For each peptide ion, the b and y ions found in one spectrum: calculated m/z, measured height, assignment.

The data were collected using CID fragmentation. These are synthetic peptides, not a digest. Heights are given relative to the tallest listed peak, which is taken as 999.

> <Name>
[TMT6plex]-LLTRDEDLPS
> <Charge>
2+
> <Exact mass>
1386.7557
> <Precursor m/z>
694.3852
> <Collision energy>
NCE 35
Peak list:
x:203.103, i:20, label:y2
x:343.254, i:30, label:b1
x:414.761, i:110, label:b5++
x:456.338, i:10, label:b2
x:479.282, i:60, label:b6++
x:536.795, i:999, label:b7++
x:557.386, i:10, label:b3
x:593.337, i:320, label:b8++
x:641.864, i:240, label:b9++
x:828.514, i:20, label:b5
x:932.432, i:10, label:y8
x:1045.516, i:40, label:y9
x:1072.584, i:60, label:b7
x:1185.668, i:100, label:b8

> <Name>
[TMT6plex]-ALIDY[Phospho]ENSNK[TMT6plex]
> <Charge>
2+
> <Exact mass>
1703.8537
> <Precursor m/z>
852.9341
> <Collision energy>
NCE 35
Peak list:
x:301.207, i:250, label:b1
x:376.276, i:140, label:y1
x:414.291, i:390, label:b2
x:490.319, i:90, label:y2
x:527.375, i:300, label:b3
x:577.351, i:140, label:y3
x:642.402, i:999, label:b4
x:691.394, i:190, label:y4
x:702.834, i:10, label:y9++
x:820.436, i:110, label:y5
x:885.432, i:60, label:b5
x:1014.475, i:150, label:b6
x:1063.466, i:699, label:y6
x:1128.518, i:110, label:b7
x:1178.493, i:360, label:y7
x:1215.550, i:30, label:b8
x:1291.577, i:280, label:y8
x:1329.593, i:90, label:b9
x:1404.661, i:170, label:y9

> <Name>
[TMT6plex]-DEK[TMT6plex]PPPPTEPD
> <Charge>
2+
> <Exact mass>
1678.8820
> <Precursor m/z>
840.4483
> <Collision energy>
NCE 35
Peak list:
x:345.197, i:50, label:b1
x:474.240, i:20, label:b2
x:513.305, i:30, label:b5++
x:558.241, i:20, label:y5
x:561.832, i:50, label:b6++
x:610.358, i:30, label:b7++
x:655.293, i:90, label:y6
x:660.882, i:100, label:b8++
x:725.403, i:999, label:b9++
x:752.346, i:70, label:y7
x:773.930, i:60, label:b10++
x:849.399, i:80, label:y8
x:928.550, i:40, label:b4
x:1025.603, i:20, label:b5
x:1122.656, i:10, label:b6
x:1206.657, i:10, label:y9
x:1320.756, i:10, label:b8
x:1335.699, i:20, label:y10
x:1449.799, i:50, label:b9